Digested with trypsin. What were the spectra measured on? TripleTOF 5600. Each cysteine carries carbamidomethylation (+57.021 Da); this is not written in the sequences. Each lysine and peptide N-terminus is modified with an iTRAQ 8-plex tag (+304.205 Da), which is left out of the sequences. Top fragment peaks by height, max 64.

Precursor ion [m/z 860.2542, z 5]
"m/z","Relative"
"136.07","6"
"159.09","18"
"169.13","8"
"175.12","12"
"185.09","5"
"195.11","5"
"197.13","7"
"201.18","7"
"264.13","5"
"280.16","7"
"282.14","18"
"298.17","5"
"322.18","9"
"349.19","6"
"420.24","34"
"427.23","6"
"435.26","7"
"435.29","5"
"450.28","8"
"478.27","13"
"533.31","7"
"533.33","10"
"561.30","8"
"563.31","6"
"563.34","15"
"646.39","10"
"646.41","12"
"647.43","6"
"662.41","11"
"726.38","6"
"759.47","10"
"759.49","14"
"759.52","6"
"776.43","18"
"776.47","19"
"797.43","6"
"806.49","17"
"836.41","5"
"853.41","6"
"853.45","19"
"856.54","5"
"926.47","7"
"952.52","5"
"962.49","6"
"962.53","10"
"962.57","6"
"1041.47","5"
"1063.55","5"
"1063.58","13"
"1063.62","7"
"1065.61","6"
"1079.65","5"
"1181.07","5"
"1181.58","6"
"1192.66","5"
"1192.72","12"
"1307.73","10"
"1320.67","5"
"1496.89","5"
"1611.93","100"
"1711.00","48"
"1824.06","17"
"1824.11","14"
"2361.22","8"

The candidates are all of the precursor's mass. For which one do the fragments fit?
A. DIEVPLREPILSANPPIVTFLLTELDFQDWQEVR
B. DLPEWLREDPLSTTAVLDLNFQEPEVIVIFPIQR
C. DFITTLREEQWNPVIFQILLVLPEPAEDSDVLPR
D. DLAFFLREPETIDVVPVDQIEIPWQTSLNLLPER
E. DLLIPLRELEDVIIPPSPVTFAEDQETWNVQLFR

E. Per candidate, the matched b and y ions number 2 for A, 2 for B, 1 for C, 3 for D and 18 for E.

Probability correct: 99%
Labelled peaks:
282.14: int(PPS)
322.18: y(2)+
420.24: b(1)+
435.26: y(3)+
478.27: int(PPSPV)
533.33: b(2)+
563.34: y(4)+
646.41: b(3)+
662.41: y(5)+
759.49: b(4)+
776.43: y(6)+
856.54: b(5)+
962.53: y(7)+
1063.58: y(8)+
1181.07: y(20)++
1320.67: y(10)+
1496.89: b(10)+
1611.93: b(11)+
1711.00: b(12)+
1824.06: b(13)+